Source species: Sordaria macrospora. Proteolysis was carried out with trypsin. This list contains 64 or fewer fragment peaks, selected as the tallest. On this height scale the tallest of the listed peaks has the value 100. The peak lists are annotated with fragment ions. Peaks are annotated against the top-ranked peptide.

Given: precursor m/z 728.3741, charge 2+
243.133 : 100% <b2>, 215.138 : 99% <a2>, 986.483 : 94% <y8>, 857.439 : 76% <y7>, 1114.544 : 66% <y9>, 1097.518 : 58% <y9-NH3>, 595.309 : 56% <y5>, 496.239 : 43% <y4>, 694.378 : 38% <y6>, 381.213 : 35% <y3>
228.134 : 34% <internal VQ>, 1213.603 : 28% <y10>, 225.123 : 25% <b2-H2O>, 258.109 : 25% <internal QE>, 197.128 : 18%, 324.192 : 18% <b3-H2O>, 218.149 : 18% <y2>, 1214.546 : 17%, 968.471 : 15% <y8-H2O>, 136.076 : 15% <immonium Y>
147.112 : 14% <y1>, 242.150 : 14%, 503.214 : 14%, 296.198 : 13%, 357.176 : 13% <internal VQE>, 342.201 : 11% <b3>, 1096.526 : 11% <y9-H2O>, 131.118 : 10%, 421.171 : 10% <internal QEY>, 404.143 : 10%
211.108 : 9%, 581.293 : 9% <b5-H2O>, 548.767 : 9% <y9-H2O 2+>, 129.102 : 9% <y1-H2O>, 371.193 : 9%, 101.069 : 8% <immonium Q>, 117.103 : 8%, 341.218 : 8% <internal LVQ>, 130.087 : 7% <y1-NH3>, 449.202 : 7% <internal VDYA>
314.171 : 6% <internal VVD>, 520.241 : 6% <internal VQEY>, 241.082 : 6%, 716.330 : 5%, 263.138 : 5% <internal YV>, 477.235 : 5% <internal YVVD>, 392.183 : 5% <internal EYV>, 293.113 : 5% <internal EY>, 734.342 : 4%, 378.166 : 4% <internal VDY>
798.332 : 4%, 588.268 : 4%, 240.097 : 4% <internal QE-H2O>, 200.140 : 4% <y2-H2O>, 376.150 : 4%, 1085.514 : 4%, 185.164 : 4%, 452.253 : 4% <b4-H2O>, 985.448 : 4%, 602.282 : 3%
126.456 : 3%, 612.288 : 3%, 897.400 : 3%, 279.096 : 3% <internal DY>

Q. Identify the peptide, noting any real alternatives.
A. ELVQEYVVDYAK, 0.99